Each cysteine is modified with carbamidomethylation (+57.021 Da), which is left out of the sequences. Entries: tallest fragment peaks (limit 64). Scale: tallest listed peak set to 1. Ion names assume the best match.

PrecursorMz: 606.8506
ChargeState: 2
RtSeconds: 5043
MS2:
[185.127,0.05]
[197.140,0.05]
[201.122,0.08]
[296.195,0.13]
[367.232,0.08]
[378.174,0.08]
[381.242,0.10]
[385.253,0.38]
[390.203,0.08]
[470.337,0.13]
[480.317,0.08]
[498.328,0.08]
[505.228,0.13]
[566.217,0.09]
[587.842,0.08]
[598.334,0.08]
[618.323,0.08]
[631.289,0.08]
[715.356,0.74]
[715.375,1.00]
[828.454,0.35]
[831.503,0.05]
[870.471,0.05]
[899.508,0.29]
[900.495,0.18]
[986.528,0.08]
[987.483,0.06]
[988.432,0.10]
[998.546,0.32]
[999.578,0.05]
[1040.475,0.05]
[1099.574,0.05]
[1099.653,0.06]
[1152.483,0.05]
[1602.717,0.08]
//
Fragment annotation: int(AL) (185.127); int(TV) (201.122); b3-H2O (296.195); b4-H2O (367.232); y3 (390.203); b5-H2O (480.317); b5 (498.328); y4 (505.228); prec-NH3^2+ (598.334); y5 (618.323); y6 (715.375); y7 (828.454); y8 (899.508); y9 (998.546)
Leading candidate: ITVALPLDQSR
Chance of being right: 0.99
Modifications: none; Chemical formula: C53H93N15O17; Calculated monoisotopic mass: 1211.6874 Da; Matched intensity: 52%; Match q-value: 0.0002; Source protein: ATP-binding cassette sub-family D member 4 (D915_008838, A0A4E0R2E0); Residues: 401-411; Protein's organism: Fasciola hepatica; Order not shown by the fragments: I1-T2, Q9-R11

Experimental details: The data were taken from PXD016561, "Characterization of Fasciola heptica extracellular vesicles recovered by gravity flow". This one is from Fasciola hepatica. The study characterises the protein cargo of extracellular vesicles released in vitro by adult Fasciola hepatica and isolated by a gravity flow dialysis method, comparing it with vesicles from differential centrifugation, and tests their immunomodulatory effects on murine dendritic cells. The deposited data are a shotgun proteomics identification of the gravity-flow vesicles. Experimental condition: material: extracellular vesicles from excretory-secretory products; time: adult stage, 5 h culture; extract: gravity flow dialysis isolation. The peptides come from proteins digested with trypsin.